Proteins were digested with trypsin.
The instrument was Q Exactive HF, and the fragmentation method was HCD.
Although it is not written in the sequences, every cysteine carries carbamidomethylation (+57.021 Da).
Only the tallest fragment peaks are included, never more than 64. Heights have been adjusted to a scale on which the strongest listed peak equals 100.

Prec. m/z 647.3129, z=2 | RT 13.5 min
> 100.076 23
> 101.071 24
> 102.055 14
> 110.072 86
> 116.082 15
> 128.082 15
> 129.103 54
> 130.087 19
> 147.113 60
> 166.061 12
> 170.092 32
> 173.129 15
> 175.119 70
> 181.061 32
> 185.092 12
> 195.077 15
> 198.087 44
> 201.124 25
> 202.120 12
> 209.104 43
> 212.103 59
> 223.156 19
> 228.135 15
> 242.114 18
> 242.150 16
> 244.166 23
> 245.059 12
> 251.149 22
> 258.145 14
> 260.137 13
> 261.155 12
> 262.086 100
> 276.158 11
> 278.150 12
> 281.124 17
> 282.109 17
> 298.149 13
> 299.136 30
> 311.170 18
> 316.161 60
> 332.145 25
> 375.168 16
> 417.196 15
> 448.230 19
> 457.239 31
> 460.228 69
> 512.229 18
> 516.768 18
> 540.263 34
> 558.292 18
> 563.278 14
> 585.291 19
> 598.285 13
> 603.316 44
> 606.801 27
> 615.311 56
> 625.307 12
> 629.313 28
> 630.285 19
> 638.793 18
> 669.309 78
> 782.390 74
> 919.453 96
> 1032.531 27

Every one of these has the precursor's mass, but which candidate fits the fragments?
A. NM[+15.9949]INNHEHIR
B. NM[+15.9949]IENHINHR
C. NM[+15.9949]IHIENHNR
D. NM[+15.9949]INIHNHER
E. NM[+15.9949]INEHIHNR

C
Count of matched b and y ions: 7 for A, 7 for B, 12 for C, 7 for D and 7 for E.

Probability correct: 99%
Fragment matches:
  102.055 imm E
  110.072 imm H
  175.119 y_1
  198.087 b_2-CH4SO
  245.059 b_2-NH3
  262.086 b_2
  311.170 b_3-CH4SO
  375.168 b_3
  448.230 b_4-CH4SO
  460.228 y_7(2+)
  512.229 b_4
  516.768 y_8(2+)
  540.263 y_4
  615.311 parent-CH4SO(2+)
  625.307 b_5
  638.793 parent-NH3(2+)
  669.309 y_5
  782.390 y_6
  919.453 y_7
  1032.531 y_8